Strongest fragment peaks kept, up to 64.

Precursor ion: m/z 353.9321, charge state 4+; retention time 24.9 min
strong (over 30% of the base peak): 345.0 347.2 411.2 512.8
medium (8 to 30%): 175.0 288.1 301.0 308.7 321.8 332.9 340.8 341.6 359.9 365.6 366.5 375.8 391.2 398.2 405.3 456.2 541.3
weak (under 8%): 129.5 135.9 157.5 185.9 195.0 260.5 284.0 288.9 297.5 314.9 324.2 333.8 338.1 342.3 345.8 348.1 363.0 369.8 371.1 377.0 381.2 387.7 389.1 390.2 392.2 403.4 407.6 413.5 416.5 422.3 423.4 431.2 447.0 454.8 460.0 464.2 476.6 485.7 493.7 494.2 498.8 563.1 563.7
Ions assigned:
y1 +R: 175.0
y2 +L: 288.1
b4: 411.2
y9-18(2+): 541.3
Peptide candidates:
  AELPRNEADELR, leaning

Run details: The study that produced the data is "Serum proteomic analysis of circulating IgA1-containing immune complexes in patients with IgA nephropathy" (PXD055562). Sample organism: Homo sapiens. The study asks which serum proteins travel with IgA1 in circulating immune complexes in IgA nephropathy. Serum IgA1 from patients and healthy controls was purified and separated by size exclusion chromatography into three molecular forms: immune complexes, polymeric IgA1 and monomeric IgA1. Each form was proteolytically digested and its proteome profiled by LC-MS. The protease used was trypsin. Spectra from LTQ Orbitrap Velos. The fragment scans are low resolution (about ±0.5 m/z).